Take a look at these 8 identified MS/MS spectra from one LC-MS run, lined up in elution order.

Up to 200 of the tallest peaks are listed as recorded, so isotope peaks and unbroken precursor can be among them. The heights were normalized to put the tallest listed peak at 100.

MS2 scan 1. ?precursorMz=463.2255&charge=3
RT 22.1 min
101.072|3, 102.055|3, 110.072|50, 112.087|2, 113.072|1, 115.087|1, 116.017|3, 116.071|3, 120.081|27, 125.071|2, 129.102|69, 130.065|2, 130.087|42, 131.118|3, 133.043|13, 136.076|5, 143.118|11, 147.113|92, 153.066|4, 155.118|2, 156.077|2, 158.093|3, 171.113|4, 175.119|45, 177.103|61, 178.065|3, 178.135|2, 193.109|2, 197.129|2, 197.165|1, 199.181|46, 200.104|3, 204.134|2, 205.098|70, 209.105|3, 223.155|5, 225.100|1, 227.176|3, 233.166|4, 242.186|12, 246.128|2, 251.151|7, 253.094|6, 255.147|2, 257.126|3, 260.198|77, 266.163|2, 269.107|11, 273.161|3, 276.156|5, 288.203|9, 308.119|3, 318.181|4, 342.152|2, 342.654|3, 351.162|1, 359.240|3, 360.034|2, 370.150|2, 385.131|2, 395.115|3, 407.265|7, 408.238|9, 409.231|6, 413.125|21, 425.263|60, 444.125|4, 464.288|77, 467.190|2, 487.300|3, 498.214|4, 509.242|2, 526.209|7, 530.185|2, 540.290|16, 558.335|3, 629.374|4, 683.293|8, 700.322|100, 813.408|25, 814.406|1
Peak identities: 101.07 -> imm(Q), 110.07 -> imm(H), 112.09 -> imm(R-NH3), 133.04 -> imm(C(cam)), 158.09 -> y1-NH3, 175.12 -> y1, 269.11 -> b2, 359.24 -> y3, 370.15 -> b3, 487.30 -> y4, 530.19 -> b4, 558.34 -> y5, 629.37 -> y6
Best candidate: HMTC[Carbamidomethyl]TQAAQIAR, strong
PTMs: carbamidomethylation on C4
Elemental formula: C55H94N20O18S2
Bonds covered: 8 of 11
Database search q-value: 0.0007
Neutral mass: 1386.655 Da
Likely also present: IIC[Carbamidomethyl]DHIR, charge 2, m/z 463.75; its peaks: 227.18 -> b2, 288.20 -> y2, 425.26 -> y3, 540.29 -> y4, 700.32 -> y5, 813.41 -> y6

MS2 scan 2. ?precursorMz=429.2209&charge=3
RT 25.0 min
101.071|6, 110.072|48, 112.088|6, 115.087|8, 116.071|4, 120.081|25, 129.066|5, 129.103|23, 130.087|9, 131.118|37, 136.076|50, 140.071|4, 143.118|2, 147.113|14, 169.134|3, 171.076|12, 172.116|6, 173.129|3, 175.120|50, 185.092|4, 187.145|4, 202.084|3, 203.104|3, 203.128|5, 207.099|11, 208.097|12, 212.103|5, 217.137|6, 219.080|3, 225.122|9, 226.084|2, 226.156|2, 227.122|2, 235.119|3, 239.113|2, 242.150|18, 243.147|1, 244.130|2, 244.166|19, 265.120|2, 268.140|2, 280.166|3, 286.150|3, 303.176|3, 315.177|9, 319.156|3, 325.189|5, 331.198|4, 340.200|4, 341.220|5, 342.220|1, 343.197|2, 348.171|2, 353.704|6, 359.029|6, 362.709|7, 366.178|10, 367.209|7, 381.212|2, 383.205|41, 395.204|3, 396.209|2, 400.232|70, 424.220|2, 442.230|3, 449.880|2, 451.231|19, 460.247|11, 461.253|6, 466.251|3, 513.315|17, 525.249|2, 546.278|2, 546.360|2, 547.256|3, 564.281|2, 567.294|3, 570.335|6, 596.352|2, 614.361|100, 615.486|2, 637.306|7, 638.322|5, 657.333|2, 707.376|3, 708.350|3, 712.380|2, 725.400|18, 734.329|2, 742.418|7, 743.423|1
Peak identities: 129.10 -> y1-H2O, 130.09 -> y1-NH3, 136.08 -> imm(Y), 147.11 -> y1, 226.16 -> y2-H2O, 244.17 -> y2, 331.20 -> y3, 442.23 -> y4-H2O, 460.25 -> y4, 461.25 -> y4 13C, 546.28 -> b5-H2O, 547.26 -> b5-NH3, 564.28 -> b5
Best candidate: KGYTNYVESPK, strong
PTMs: none
Elemental formula: C58H88N14O19
Bonds covered: 5 of 10
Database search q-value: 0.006
Neutral mass: 1284.641 Da

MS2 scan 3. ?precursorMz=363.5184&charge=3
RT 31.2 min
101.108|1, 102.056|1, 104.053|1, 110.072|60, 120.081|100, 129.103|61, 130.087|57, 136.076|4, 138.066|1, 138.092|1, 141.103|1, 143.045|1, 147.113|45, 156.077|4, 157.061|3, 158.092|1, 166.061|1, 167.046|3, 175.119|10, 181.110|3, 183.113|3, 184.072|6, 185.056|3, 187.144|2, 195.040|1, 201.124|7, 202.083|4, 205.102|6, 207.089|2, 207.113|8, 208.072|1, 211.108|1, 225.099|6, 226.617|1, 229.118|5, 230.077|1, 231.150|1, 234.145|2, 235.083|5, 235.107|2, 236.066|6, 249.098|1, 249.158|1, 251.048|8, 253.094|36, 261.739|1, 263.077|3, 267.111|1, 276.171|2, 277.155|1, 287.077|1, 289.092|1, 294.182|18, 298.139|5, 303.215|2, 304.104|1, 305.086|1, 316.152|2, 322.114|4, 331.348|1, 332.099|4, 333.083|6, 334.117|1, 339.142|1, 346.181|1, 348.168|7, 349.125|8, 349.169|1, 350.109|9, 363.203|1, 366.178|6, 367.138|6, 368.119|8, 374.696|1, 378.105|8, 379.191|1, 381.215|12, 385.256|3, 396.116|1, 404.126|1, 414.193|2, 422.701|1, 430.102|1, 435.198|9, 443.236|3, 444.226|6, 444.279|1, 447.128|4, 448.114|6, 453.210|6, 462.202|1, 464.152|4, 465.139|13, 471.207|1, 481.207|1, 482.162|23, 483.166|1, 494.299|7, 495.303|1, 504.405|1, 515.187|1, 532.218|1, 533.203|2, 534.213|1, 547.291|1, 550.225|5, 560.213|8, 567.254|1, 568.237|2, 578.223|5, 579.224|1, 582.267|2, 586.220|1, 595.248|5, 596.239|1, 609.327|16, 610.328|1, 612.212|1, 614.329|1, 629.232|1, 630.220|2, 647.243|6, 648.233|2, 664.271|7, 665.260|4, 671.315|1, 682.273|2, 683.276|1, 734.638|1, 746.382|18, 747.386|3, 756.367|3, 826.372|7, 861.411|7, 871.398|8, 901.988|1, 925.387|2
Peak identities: 101.11 -> imm(K), 110.07 -> imm(H), 120.08 -> imm(F), 129.10 -> y1-H2O, 130.09 -> y1-NH3, 147.11 -> y1, 183.11 -> internal-LS-H2O, 201.12 -> internal-LS, 202.08 -> internal-ND-CO, 207.11 -> internal-SF-CO, 211.11 -> b2-NH3, 225.10 -> internal-DH-CO, 229.12 -> internal-DL, 230.08 -> internal-ND, 235.11 -> internal-SF, 253.09 -> internal-DH, 276.17 -> y2-H2O, 277.16 -> y2-NH3, 294.18 -> y2, 298.14 -> internal-DLS-H2O, 316.15 -> internal-DLS, 363.20 -> y3-H2O, 366.18 -> internal-HDL, 367.14 -> internal-NDH, 368.12 -> internal-DHD, 381.22 -> y3, 422.70 -> y7-NH3 2+, 453.21 -> internal-HDLS, 481.21 -> internal-DHDL, 482.16 -> internal-NDHD, 483.17 -> internal-NDHD 13C, 494.30 -> y4, 495.30 -> y4 13C, 567.25 -> a5, 578.22 -> b5-NH3, 579.22 -> b5-NH3 13C, 595.25 -> b5, 609.33 -> y5, 610.33 -> y5 13C, 746.38 -> y6, 747.39 -> y6 13C, 861.41 -> y7
Best candidate: INDHDLSFK, very strong
PTMs: none
Elemental formula: C48H73N13O16
Bonds covered: 7 of 8
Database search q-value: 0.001
Neutral mass: 1087.533 Da

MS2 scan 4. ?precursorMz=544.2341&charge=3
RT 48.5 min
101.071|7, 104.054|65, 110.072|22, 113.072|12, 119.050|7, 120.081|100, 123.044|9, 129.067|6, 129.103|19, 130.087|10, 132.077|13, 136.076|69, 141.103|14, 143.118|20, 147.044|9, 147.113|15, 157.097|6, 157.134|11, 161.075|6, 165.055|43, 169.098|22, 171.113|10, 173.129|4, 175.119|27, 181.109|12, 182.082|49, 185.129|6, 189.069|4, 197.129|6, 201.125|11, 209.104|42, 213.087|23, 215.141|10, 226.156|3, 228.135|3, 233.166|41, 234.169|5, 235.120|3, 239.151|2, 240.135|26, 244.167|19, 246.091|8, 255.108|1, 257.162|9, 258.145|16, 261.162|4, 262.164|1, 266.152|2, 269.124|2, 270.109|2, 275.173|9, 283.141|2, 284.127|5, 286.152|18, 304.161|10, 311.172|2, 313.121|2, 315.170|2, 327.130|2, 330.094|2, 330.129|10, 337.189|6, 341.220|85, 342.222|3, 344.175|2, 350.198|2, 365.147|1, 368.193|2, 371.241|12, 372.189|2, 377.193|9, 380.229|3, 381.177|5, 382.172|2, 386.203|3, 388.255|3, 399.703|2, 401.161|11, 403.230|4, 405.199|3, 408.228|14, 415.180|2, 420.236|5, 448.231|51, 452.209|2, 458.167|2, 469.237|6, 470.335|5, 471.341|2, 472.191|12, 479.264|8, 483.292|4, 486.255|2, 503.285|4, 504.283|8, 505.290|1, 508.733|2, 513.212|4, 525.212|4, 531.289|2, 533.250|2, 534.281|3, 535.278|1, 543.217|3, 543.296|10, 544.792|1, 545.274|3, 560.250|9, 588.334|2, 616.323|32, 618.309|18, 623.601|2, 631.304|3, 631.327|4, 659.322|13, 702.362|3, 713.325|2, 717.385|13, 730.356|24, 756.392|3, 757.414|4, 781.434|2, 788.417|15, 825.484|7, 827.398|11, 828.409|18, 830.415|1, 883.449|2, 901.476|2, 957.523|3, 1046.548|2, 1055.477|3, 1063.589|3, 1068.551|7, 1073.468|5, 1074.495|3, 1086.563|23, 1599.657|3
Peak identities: 104.05 -> imm(M), 110.07 -> imm(H), 136.08 -> imm(Y), 181.11 -> a2, 182.08 -> y1, 209.10 -> b2, 240.14 -> internal-APA, 246.09 -> internal-MGG, 266.15 -> internal-PAP, 284.13 -> internal-APD, 311.17 -> internal-APAA, 313.12 -> y2, 337.19 -> internal-PAAP, 377.19 -> b4, 381.18 -> internal-PAPD, 408.23 -> internal-PAAPA, 420.24 -> a5, 448.23 -> b5, 508.73 -> b11 2+, 616.32 -> b7, 828.41 -> b9, 1055.48 -> b12-H2O
Best candidate: HAPAAPAPDMGGMGGMY, strong
PTMs: none
Elemental formula: C69H103N19O21S3
Bonds covered: 8 of 16
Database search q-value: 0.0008
Neutral mass: 1629.680 Da

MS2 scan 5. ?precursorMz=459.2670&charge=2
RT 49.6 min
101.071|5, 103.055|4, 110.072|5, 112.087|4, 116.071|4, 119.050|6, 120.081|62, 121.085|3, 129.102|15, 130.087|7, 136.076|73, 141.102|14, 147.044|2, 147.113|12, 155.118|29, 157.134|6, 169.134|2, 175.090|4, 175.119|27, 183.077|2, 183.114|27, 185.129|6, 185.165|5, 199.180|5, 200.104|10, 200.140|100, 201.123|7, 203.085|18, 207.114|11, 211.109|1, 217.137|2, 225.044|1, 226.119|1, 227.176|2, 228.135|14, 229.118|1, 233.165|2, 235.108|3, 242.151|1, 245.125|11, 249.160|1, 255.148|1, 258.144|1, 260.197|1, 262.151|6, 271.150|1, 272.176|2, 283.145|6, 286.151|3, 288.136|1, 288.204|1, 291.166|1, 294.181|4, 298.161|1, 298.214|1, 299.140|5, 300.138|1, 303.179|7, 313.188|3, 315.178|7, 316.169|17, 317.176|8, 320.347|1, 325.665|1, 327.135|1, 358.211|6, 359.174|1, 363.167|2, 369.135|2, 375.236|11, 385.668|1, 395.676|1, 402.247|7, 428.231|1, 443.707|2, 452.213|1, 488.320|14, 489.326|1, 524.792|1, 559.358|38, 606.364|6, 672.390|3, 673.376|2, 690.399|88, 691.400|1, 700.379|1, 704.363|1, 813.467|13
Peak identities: 112.09 -> imm(R-NH3), 157.13 -> internal-AI-CO, 175.09 -> internal-MA-CO, 175.12 -> y1, 183.11 -> internal-IS-H2O, 185.13 -> internal-AI, 199.18 -> internal-II-CO, 200.14 -> a2, 201.12 -> internal-IS, 203.09 -> internal-MA, 211.11 -> b2-NH3, 227.18 -> internal-II, 228.14 -> b2, 245.13 -> y2-NH3, 262.15 -> y2, 298.21 -> internal-AII, 316.17 -> internal-IMA, 317.18 -> internal-IMA 13C, 358.21 -> y3-NH3, 359.17 -> b3, 375.24 -> y3, 402.25 -> y7 2+, 488.32 -> y4, 489.33 -> y4 13C, 559.36 -> y5, 672.39 -> y6-H2O, 673.38 -> y6-NH3, 690.40 -> y6, 691.40 -> y6 13C
Best candidate: NIMAIISR, very strong
PTMs: none
Elemental formula: C39H72N12O11S
Bonds covered: 7 of 7
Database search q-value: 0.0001
Neutral mass: 916.519 Da

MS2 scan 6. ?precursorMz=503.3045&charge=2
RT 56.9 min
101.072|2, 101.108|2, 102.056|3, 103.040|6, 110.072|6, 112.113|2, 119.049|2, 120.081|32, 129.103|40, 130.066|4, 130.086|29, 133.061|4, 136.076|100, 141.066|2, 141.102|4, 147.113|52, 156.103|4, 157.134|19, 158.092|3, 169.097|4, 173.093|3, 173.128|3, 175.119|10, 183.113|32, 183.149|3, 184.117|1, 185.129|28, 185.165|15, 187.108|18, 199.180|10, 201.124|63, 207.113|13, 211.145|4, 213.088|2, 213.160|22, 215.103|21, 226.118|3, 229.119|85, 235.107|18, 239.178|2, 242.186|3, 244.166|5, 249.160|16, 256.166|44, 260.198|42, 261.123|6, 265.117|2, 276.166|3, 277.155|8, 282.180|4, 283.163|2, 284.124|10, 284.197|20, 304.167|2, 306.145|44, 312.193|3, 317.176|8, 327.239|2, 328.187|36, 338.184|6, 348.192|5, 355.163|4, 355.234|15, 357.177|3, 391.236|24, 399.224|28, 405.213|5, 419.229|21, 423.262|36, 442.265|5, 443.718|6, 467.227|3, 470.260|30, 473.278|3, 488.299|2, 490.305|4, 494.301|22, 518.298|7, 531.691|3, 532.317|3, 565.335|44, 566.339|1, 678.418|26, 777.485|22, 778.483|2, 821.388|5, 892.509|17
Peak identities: 101.11 -> imm(K), 129.10 -> y1-H2O, 130.09 -> y1-NH3, 136.08 -> imm(Y), 147.11 -> y1, 157.13 -> internal-LA-CO, 185.13 -> internal-LA, 185.17 -> internal-VL-CO, 187.11 -> internal-DV-CO, 201.12 -> a2, 207.11 -> internal-AY-CO, 213.16 -> internal-VL, 215.10 -> internal-DV, 229.12 -> b2, 235.11 -> internal-AY, 242.19 -> y2-H2O, 249.16 -> internal-YI-CO, 256.17 -> internal-LAA, 260.20 -> y2, 277.16 -> internal-YI, 284.20 -> internal-VLA, 306.15 -> internal-AAY, 328.19 -> b3, 348.19 -> internal-AYI, 355.23 -> internal-VLAA, 399.22 -> internal-DVLA, 419.23 -> internal-LAAY, 423.26 -> y3, 494.30 -> y4, 565.34 -> y5, 566.34 -> y5 13C, 678.42 -> y6, 777.49 -> y7, 778.48 -> y7 13C, 892.51 -> y8
Best candidate: IDVLAAYIK, very strong
PTMs: none
Elemental formula: C48H80N10O13
Bonds covered: 8 of 8
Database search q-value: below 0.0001
Neutral mass: 1004.594 Da

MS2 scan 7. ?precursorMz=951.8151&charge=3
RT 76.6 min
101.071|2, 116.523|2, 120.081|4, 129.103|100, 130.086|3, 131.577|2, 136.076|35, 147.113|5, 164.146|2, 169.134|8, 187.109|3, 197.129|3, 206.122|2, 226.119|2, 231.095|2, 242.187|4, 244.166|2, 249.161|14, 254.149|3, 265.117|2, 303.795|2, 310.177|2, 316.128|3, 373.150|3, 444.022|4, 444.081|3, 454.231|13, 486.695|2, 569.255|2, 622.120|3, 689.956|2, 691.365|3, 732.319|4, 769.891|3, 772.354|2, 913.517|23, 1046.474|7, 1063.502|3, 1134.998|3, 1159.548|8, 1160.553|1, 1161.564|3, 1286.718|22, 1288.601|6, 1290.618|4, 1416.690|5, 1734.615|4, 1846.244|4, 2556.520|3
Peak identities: 129.10 -> y1-H2O, 130.09 -> y1-NH3, 136.08 -> imm(Y), 147.11 -> y1, 249.16 -> a2, 254.15 -> internal-PVG, 310.18 -> y2, 454.23 -> y4, 569.26 -> y5, 732.32 -> y6, 1046.47 -> y9, 1159.55 -> y10, 1160.55 -> y10 13C, 1288.60 -> y11, 1416.69 -> y12
Best candidate: YLKPVGTTEADYVKEISNLYDSGYK, strong
PTMs: none
Elemental formula: C130H197N29O43
Bonds covered: 9 of 24
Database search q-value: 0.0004
Neutral mass: 2852.423 Da

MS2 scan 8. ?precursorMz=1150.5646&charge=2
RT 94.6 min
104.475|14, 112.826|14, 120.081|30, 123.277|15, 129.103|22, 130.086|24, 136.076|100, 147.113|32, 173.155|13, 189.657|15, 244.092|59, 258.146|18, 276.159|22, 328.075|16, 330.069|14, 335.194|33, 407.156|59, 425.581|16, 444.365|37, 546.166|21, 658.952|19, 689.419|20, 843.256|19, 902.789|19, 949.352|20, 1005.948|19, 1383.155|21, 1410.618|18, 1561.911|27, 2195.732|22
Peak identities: 120.08 -> imm(F), 129.10 -> y1-H2O, 130.09 -> y1-NH3, 136.08 -> imm(Y), 147.11 -> y1, 244.09 -> b2, 335.19 -> y3, 407.16 -> b3, 689.42 -> y6
Best candidate: QDYINNLFEMVEDLQLSTK, strong
PTMs: none
Elemental formula: C101H158N24O35S
Bonds covered: 5 of 18
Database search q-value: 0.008
Neutral mass: 2299.115 Da

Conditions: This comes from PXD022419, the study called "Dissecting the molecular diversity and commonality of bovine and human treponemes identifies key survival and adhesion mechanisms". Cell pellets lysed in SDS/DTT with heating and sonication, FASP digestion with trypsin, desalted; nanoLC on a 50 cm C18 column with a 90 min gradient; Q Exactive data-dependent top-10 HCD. Sample details: material: cell pellet. Digestion was done with trypsin. The spectra were recorded on Q Exactive.